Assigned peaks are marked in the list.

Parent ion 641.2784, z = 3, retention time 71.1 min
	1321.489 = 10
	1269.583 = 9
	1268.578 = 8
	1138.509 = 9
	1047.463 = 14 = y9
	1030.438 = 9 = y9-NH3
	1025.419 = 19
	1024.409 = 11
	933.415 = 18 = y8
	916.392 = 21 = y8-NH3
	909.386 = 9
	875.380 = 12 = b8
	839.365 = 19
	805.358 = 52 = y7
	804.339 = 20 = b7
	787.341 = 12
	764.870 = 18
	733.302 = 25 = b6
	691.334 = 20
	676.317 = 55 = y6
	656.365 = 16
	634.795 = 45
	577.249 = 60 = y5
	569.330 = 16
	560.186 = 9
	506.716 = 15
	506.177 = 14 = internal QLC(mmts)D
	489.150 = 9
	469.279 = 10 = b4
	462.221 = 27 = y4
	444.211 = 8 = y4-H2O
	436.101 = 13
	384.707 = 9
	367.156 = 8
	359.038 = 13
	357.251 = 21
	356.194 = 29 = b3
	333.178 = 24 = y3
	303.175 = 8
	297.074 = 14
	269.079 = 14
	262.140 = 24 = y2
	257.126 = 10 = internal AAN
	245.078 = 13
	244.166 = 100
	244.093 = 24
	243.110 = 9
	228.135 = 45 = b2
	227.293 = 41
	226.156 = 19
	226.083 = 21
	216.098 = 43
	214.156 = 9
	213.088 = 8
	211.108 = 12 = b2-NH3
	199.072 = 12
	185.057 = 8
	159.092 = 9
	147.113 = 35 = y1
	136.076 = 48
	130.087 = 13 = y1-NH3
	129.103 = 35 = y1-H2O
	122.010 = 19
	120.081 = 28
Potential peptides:
1) VQQLC(mmts)DAANQEVDEADK, high, 99%
Modifications: methylthio (MMTS) blocking on C5
Chemical formula: C76H124N22O32S2
Calculated monoisotopic mass: 1920.8193 Da
Bond coverage: 14 of 16
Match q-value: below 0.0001
Order taken from the database: V1-Q2, C5-D6

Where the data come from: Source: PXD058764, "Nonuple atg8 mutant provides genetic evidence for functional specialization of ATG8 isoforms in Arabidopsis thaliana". Material from Arabidopsis thaliana was analysed. The study tests whether the nine ATG8 isoforms of Arabidopsis thaliana have specialised functions, using a nonuple atg8 mutant complemented with single isoforms. Proximity labelling proteomics (TurboID fused to ATG8A or ATG8H, with TurboID alone as control) in seedlings under nitrogen starvation or control medium identifies isoform-specific interactors. Sample details: strain: Col-0; material: seedlings, 7-day-old; extract: streptavidin pull-down of biotinylated proteins, on-bead trypsin digest. Digest: trypsin. Spectra were acquired by HCD fragmentation; the instrument was Orbitrap Exploris 480.